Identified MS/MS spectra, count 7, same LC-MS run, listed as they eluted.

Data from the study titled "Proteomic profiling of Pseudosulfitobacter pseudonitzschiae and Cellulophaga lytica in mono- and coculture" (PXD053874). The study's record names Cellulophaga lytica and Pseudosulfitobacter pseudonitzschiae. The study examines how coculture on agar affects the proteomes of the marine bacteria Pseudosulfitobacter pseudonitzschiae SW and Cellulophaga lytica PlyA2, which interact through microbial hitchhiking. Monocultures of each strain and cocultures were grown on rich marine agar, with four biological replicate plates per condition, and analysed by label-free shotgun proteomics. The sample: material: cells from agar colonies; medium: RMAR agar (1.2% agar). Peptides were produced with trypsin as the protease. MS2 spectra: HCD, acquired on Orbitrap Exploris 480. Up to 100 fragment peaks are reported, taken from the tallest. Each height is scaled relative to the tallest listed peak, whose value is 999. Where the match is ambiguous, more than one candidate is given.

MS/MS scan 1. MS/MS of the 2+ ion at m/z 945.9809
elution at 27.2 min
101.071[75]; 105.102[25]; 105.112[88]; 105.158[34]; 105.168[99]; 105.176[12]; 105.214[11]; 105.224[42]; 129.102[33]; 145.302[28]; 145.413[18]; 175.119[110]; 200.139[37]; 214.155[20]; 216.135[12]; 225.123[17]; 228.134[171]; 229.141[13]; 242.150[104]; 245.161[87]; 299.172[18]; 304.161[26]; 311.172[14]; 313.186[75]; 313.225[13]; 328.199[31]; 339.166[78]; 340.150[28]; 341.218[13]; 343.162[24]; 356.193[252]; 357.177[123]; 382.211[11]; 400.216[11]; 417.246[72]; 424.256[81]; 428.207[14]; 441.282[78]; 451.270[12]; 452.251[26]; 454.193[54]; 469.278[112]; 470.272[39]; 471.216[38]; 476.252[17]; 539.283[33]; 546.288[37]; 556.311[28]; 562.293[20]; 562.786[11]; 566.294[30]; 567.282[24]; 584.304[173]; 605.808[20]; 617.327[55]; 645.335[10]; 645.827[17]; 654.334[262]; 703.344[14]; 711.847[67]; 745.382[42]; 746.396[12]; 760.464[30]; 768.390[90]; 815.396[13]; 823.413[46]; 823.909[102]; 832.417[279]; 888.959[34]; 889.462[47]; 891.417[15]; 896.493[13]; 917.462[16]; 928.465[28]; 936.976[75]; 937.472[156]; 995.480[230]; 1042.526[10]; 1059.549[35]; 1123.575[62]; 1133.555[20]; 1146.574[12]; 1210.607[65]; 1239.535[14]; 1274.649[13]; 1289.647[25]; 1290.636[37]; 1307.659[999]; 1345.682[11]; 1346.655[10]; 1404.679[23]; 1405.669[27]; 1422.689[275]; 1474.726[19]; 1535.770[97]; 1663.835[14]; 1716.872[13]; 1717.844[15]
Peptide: GGIQLDPSKYSQAELER (near certain)
Formula: C81H131N23O29
Theoretical neutral mass: 1889.9483 Da
Share of listed intensity explained: 82%
Bonds covered: 15 of 16
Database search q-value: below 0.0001
Source protein: Glutamate dehydrogenase (Celly_1161, F0RFP1)
Interpreted peaks:
y1: 175.119
y2: 304.161
y3: 417.246
y4: 546.288
y5: 617.327
y6: 745.382
y7: 832.417
y8: 995.480
y9: 1123.575
y9++: 562.293
y10: 1210.607
y10++: 605.808
y11: 1307.659
y11++: 654.334
y12: 1422.689
y12++: 711.847
y13: 1535.770
y14: 1663.835
y15++: 888.959
b3: 228.134
b4: 356.193
b5: 469.278
b6: 584.304
b8: 768.390
b10: 1059.549
b11: 1146.574
b12: 1274.649
b13: 1345.682
b14: 1474.726
y3-NH3: 400.216
y7-NH3: 815.396
y11-H2O: 1289.647
y11-NH3: 1290.636
y11-H2O++: 645.335
y12-H2O: 1404.679
y12-NH3: 1405.669
y14-H2O++: 823.413
y14-NH3++: 823.909
b4-NH3: 339.166
b5-H2O: 451.270
b5-NH3: 452.251
b6-H2O: 566.294
b6-NH3: 567.282
b10-NH3: 1042.526
a3: 200.139
a4: 328.199
a5: 441.282
a6: 556.311
prec-H2O++: 936.976
prec-NH3++: 937.472
IQ-CO internal: 214.155
SK internal: 216.135
IQ internal: 242.150
GIQ internal: 299.172
PSK internal: 313.186
QLD internal: 357.177
PSKY internal: 476.252
Q immonium: 101.071
y15++ isotope: 889.462

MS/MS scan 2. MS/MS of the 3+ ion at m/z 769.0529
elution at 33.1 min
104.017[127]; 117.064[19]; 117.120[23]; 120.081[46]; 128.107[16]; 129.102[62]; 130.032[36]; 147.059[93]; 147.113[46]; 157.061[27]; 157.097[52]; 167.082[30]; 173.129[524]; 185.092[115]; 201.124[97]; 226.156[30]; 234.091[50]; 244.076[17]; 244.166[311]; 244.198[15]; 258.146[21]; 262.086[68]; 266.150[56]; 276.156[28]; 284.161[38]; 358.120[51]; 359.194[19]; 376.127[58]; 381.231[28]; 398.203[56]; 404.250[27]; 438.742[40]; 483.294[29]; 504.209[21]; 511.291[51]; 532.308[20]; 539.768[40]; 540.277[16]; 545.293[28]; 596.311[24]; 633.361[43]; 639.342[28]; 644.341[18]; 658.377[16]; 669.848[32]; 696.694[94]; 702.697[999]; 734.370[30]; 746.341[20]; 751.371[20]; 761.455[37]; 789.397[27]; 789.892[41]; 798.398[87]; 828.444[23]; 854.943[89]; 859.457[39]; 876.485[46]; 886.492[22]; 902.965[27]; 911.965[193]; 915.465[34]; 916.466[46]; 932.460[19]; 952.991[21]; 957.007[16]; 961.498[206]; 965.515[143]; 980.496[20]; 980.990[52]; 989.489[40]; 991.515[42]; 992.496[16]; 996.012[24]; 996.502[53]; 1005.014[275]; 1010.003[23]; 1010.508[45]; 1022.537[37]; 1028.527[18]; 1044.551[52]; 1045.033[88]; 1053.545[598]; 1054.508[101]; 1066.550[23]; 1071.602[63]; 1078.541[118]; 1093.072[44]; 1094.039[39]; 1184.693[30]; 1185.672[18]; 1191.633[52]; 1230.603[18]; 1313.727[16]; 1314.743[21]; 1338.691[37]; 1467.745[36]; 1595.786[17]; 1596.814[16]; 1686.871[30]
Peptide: C[+71.0371]SNPDYQLEIGKEVLSVDPK (very likely)
Source protein: GDP-mannose 4,6-dehydratase (gmd, F0R9U1)
Interpreted peaks:
y1: 147.113
y2: 244.166
y3: 359.194
y5: 545.293
y6: 658.377
y8: 886.492
y10: 1071.602
y11: 1184.693
y12: 1313.727
y15++: 859.457
y17++: 965.515
y18++: 1022.537
b2: 262.086
b3: 376.127
y1-H2O: 129.102
y2-H2O: 226.156
y17-NH3++: 957.007
b2-H2O: 244.076
b3-H2O: 358.120
a1: 147.059
a2: 234.091

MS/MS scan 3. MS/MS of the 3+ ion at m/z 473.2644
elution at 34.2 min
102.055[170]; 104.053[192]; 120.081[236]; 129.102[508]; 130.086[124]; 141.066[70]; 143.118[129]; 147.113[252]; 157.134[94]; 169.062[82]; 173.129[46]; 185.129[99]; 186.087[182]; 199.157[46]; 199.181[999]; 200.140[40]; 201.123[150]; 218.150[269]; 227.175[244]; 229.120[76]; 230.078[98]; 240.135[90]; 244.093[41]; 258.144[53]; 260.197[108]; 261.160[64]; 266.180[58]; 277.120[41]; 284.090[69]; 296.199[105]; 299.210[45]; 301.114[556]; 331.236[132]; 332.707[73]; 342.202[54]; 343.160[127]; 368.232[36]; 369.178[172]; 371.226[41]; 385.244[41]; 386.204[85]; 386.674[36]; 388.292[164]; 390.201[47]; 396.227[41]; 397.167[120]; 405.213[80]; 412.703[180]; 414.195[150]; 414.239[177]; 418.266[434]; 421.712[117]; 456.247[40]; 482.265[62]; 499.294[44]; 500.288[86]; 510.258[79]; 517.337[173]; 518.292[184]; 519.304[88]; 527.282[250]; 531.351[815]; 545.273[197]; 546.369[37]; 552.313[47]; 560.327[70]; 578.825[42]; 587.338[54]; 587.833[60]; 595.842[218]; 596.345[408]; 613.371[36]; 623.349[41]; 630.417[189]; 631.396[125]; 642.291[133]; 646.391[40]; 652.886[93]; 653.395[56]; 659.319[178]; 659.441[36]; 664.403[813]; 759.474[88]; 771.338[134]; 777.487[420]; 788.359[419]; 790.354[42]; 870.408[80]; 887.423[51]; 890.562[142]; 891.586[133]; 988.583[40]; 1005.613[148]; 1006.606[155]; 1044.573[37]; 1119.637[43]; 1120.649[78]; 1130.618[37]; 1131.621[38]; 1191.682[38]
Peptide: KGLDMNEVLSLAK (near certain)
Formula: C61H108N16O20S
Theoretical neutral mass: 1416.7647 Da
Share of listed intensity explained: 36%
Bonds covered: 10 of 12
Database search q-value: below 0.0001
Source protein: Glu/Leu/Phe/Val dehydrogenase (Celly_2037, F0RDU8)
Interpreted peaks:
y1: 147.113
y2: 218.150
y3: 331.236
y4: 418.266
y5: 531.351
y5++: 266.180
y6: 630.417
y7: 759.474
b3: 299.210
b4: 414.239
b5: 545.273
b6: 659.319
b7: 788.359
b8: 887.423
y1-H2O: 129.102
y1-NH3: 130.086
y2-H2O: 200.140
y2-NH3: 201.123
y7-H2O++: 371.226
b4-H2O: 396.227
b6-NH3: 642.291
b7-NH3: 771.338
b8-NH3: 870.408
EVL internal: 342.202
NEV internal: 343.160
LSLA internal: 385.244
NEVL internal: 456.247
E immonium: 102.055
M immonium: 104.053
Probable co-eluting peptide: LIANDLIFEKLK, charge 3, m/z 472.96; its peaks: b2 227.175, y2 260.197, y3 388.292, y4 517.337, b5 527.282, y5 664.403, y6 777.487, y9 1119.637

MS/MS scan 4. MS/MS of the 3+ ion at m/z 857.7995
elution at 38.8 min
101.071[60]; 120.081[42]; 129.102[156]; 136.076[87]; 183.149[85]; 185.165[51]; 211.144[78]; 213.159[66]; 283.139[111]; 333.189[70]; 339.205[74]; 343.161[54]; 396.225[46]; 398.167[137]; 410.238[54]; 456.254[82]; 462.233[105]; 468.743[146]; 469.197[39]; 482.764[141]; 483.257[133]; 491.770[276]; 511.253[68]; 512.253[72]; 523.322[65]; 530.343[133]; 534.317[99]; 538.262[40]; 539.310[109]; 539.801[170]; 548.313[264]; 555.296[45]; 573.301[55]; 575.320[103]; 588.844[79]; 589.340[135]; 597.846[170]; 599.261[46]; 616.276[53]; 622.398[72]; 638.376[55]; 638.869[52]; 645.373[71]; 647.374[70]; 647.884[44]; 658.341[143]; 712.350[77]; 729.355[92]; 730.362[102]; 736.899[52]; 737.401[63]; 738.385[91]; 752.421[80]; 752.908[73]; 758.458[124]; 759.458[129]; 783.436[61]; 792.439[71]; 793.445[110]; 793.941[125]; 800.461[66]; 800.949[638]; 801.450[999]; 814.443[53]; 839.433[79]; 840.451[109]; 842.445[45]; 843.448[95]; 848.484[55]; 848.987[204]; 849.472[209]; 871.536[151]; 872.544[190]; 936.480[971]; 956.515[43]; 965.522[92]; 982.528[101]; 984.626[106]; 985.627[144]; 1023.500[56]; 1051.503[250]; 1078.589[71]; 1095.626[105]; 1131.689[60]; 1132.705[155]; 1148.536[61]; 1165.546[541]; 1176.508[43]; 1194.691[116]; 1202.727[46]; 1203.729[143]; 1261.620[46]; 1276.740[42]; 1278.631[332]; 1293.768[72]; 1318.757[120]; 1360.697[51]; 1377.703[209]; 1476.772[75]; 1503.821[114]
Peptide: QKTNTPLQALVVLNDPTYIEASR (near certain)
Formula: C113H187N31O37
Theoretical neutral mass: 2570.3704 Da
Share of listed intensity explained: 50%
Bonds covered: 15 of 22
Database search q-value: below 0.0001
Source protein: Cytochrome c domain-containing protein (Celly_0453, F0R9G6)
Interpreted peaks:
y3: 333.189
y4: 462.233
y5: 575.320
y6: 738.385
y7: 839.433
y8: 936.480
y8++: 468.743
y9: 1051.503
y10: 1165.546
y11: 1278.631
y12: 1377.703
y13: 1476.772
b5: 573.301
b7: 783.436
b8++: 456.254
b9: 982.528
b9++: 491.770
b10: 1095.626
b10++: 548.313
b11: 1194.691
b11++: 597.846
b12: 1293.768
b12++: 647.374
y10-NH3: 1148.536
y11-NH3: 1261.620
y12-NH3: 1360.697
y13-NH3++: 730.362
b2-H2O++: 120.081
b5-H2O: 555.296
b9-NH3: 965.522
b9-H2O++: 482.764
b9-NH3++: 483.257
b10-NH3: 1078.589
b10-H2O++: 539.310
b10-NH3++: 539.801
b11-H2O++: 588.844
b11-NH3++: 589.340
b12-NH3: 1276.740
b12-H2O++: 638.376
b12-NH3++: 638.869
b14-NH3++: 752.421
a1: 101.071
LV-CO internal: 185.165
LV internal: 213.159
PLQ internal: 339.205
LND internal: 343.161
PLQA internal: 410.238
PLQAL internal: 523.322
Y immonium: 136.076
Probable co-eluting peptide: IPGQDAFIILDNIRK, charge 2, m/z 856.99; its peaks: b2 211.144, b4 396.225, b5 511.253, y4 530.343, y5 645.373, b7 729.355, y6 758.458, b8 842.445, y7 871.536, y8 984.626, y9 1131.689, y10 1202.727

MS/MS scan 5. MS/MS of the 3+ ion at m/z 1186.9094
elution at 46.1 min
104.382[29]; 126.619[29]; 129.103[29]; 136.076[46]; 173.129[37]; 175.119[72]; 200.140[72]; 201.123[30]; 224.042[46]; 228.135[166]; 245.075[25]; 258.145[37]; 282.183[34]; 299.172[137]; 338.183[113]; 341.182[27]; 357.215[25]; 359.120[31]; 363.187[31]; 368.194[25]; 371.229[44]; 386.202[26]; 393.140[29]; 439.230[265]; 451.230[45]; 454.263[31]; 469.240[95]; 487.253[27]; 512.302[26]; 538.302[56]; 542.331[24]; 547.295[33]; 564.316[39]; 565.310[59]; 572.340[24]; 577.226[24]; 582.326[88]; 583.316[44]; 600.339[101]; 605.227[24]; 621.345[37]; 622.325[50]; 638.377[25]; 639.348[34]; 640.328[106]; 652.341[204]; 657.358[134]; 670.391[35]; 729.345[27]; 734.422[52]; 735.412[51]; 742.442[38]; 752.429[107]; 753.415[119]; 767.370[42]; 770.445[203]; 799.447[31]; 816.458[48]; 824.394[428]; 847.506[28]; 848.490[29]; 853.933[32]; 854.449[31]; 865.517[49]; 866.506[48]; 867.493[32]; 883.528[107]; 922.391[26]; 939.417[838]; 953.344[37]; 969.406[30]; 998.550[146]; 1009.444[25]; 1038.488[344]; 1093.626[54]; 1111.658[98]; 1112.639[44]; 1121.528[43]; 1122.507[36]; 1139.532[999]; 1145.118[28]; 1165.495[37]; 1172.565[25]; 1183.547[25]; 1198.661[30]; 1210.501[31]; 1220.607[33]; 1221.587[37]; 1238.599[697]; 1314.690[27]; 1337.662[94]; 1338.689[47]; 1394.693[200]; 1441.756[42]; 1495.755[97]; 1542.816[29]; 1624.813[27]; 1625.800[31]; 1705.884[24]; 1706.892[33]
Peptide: NLASTLGILDISNETYNDETGVVTVDGDNVTYR (near certain)
Formula: C151H240N40O59
Theoretical neutral mass: 3557.7009 Da
Share of listed intensity explained: 81%
Bonds covered: 27 of 32
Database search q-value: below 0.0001
Source protein: Thioredoxin peroxidase (Celly_3027, F0RCW2)
Interpreted peaks:
y1: 175.119
y2: 338.183
y3: 439.230
y4: 538.302
y5: 652.341
y6: 767.370
y7: 824.394
y8: 939.417
y9: 1038.488
y10: 1139.532
y11: 1238.599
y12: 1337.662
y13: 1394.693
y14: 1495.755
b2: 228.135
b3: 299.172
b4: 386.202
b5: 487.253
b6: 600.339
b7: 657.358
b8: 770.445
b9: 883.528
b10: 998.550
b12: 1198.661
b14: 1441.756
b15: 1542.816
b16: 1705.884
y8-NH3: 922.391
y10-H2O: 1121.528
y10-NH3: 1122.507
y11-H2O: 1220.607
y11-NH3: 1221.587
b4-H2O: 368.194
b5-H2O: 469.240
b6-H2O: 582.326
b6-NH3: 583.316
b7-H2O: 639.348
b7-NH3: 640.328
b8-H2O: 752.429
b8-NH3: 753.415
b9-H2O: 865.517
b9-NH3: 866.506
b11-H2O: 1093.626
a2: 200.140
a6: 572.340
IS-CO internal: 173.129
IS internal: 201.123
DE internal: 245.075
TGV internal: 258.145
TGVV internal: 357.215
NDE internal: 359.120
YND internal: 393.140
Y immonium: 136.076
b16 isotope: 1706.892

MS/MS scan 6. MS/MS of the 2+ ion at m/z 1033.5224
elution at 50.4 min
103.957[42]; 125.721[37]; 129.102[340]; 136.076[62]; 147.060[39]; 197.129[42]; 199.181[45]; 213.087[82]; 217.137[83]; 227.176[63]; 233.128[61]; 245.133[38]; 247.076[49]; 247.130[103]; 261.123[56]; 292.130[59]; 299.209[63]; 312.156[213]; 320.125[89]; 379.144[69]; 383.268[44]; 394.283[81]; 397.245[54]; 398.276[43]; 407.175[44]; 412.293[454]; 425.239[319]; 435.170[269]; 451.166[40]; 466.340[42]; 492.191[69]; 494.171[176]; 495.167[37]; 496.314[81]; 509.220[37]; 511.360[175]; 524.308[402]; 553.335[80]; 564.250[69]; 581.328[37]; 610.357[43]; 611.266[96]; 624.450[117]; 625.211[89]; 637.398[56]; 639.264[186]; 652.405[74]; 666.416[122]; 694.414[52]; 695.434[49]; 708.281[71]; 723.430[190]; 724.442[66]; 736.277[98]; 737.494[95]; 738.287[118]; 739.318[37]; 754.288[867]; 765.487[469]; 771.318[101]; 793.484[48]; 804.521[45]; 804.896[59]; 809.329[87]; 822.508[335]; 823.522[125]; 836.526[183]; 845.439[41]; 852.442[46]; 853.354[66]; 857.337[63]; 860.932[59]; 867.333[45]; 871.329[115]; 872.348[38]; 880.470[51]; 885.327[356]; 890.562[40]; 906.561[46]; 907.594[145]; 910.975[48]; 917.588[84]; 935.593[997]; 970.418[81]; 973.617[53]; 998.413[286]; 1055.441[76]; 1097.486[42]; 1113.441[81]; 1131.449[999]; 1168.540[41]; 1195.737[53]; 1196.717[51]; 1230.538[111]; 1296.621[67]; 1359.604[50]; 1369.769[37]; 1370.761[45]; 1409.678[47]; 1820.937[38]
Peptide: GIKIPDVLVPYC[+71.0371]GFDMID (very likely)
Source protein: Serine--tRNA ligase (Celly_1767, F0RBG9)
Interpreted peaks:
y2: 247.130
y7: 871.329
y9: 1131.449
b3: 299.209
b4: 412.293
b8: 836.526
b9: 935.593
b12: 1369.769
y9-H2O: 1113.441
b4-H2O: 394.283
b9-H2O: 917.588
a9: 907.594
PDV internal: 312.156
GFD internal: 320.125
C[+71.0371]GF internal: 379.144
IPDV internal: 425.239
PYC[+71.0371] internal: 435.170
GFDM internal: 451.166
PYC[+71.0371]G internal: 492.191
C[+71.0371]GFD internal: 494.171
PDVLV internal: 524.308
PYC[+71.0371]GF internal: 639.264
PYC[+71.0371]GFD internal: 754.288
Y immonium: 136.076
b12 isotope: 1370.761

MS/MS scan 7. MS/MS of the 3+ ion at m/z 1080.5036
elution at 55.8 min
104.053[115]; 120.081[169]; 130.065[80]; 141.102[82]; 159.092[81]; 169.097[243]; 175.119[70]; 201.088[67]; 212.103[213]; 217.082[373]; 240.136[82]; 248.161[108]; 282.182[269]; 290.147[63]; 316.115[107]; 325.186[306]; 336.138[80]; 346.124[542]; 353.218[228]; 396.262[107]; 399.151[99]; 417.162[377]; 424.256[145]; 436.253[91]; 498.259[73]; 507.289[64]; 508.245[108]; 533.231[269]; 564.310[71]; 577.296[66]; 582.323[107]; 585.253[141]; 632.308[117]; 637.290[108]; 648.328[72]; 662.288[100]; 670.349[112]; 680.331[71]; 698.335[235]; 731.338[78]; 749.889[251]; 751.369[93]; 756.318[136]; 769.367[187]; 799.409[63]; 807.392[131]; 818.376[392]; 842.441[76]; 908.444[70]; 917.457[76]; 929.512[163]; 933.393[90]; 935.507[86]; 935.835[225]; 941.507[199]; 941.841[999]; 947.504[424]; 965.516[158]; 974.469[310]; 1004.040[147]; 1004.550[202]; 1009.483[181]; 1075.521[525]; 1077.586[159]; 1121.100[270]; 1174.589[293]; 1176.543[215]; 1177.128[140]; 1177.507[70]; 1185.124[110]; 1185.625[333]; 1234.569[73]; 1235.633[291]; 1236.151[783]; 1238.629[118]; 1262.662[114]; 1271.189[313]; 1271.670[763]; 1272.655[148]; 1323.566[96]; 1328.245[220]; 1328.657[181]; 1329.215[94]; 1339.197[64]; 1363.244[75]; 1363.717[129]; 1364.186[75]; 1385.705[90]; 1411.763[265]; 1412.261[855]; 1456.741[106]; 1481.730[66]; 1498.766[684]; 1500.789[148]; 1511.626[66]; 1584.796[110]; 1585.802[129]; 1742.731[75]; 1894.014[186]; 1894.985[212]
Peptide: TGTTQNQSDGWFMGMVPNLVTGVWVGGEDR (near certain)
Formula: C140H211N39O46S2
Theoretical neutral mass: 3238.4812 Da
Share of listed intensity explained: 24%
Bonds covered: 15 of 29
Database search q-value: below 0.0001
Source protein: Peptidoglycan glycosyltransferase (Celly_1413, F0RHX6)
Interpreted peaks:
y1: 175.119
y2: 290.147
y5: 533.231
y6: 632.308
y8: 917.457
y9: 974.469
y10: 1075.521
y11: 1174.589
y14: 1498.766
y14++: 749.889
y15++: 799.409
b7: 731.338
b8: 818.376
b9: 933.393
b12: 1323.566
b14: 1511.626
y14-NH3: 1481.730
PNL internal: 325.186
FMG internal: 336.138
VPNL internal: 424.256
PNLVTG internal: 582.323
M immonium: 104.053
F immonium: 120.081
W immonium: 159.092
Probable co-eluting peptide: TDEAPALATQSFLPIVQAFTKTTGIEMETK, charge 3, m/z 1080.23; its peaks: b2 217.082, y2 248.161, b3 346.124, b4 417.162, y4 508.245, b6 585.253, y5 637.290, b7 698.335, y7 807.392, y8 908.444, y9 1009.483, y11 1238.629, y12 1385.705, y13 1456.741, y14 1584.796, y17 1894.014